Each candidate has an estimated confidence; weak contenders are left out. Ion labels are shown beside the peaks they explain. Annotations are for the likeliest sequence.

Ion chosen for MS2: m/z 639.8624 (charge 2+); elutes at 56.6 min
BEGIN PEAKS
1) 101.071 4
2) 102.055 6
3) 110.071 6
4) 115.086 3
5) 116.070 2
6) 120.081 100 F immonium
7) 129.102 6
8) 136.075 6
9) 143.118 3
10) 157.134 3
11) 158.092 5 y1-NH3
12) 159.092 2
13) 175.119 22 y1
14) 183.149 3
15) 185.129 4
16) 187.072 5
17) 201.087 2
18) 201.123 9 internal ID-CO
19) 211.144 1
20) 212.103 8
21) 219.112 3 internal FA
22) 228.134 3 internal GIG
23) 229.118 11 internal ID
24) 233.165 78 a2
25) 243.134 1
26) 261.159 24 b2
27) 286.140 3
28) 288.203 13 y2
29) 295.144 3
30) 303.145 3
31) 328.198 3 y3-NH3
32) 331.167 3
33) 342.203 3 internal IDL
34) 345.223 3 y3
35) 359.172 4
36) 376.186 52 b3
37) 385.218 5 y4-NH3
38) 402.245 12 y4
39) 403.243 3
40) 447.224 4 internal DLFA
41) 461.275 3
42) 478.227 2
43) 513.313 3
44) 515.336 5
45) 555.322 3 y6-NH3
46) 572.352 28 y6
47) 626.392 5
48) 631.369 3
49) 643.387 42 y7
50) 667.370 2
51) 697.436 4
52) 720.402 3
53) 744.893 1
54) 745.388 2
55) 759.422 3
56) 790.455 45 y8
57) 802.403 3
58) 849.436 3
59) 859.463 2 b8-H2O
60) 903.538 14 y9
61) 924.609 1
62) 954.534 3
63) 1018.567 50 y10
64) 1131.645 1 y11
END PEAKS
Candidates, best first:
1. FIDLFAGIGGIR (confidence 0.95)
2. FIDLFAGIGGLR (confidence 0.05)
Modified residues: none
Precursor neutral mass: 1277.710 Da
Order not shown by the fragments: G7-I8

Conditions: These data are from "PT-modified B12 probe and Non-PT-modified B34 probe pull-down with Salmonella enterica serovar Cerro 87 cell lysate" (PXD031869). The sample was taken from Salmonella enterica subsp. enterica serovar Cerro. Conditions of this sample: strain: Cerro 87; material: cell lysate pull-down; medium: LB; treatment: PT-modified DNA probe B12 pull-down. Digestion was done with trypsin. Spectra were acquired on Q Exactive.